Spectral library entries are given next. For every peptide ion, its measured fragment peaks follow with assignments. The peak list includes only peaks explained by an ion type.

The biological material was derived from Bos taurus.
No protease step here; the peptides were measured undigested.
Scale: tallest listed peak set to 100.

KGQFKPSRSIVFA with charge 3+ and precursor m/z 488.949
120.080	29	Imm-F
237.122	13	y2
297.154	2	b3-NH3
444.222	1	b4-NH3
461.249	2	b4
556.319	1	b10-H2O^2+
589.346	3	b5
640.374	5	int PSRSIV
876.491	9	y8
998.549	2	b9-H2O
1016.558	3	b9
1112.618	8	b10-NH3
1129.646	40	b10
1200.717	37	a11
1211.686	14	b11-NH3
1228.709	100	b11
1336.731	3	y12
1347.781	11	a12
1358.751	3	b12-NH3
1375.780	18	b12
1464.825	4	precursor
Estimated confidence: 0.99

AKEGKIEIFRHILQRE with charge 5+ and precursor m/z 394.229
110.071	11	Imm-H
120.081	15	Imm-F
186.123	4	int GK
200.139	5	b2
243.133	4	int IE
304.160	5	y2
390.825	4	precursor-NH3^5+
414.209	7	y3-H2O
415.192	10	y3-NH3
428.251	5	int EGKI
432.218	54	y3
443.259	6	int KEGK
476.277	9	y7^2+
541.298	8	y8-NH3^2+
545.303	46	y4
554.322	4	int IFRH
597.837	7	y9-NH3^2+
658.381	4	y5
940.027	18	y15-NH3^2+
1098.613	39	y8
1172.672	18	b10
1211.698	40	y9
1281.736	16	a11
1309.731	100	b11
1340.740	54	y10
1453.828	17	y11
1749.972	49	y14-H2O
1896.070	29	y15
Estimated confidence: 0.99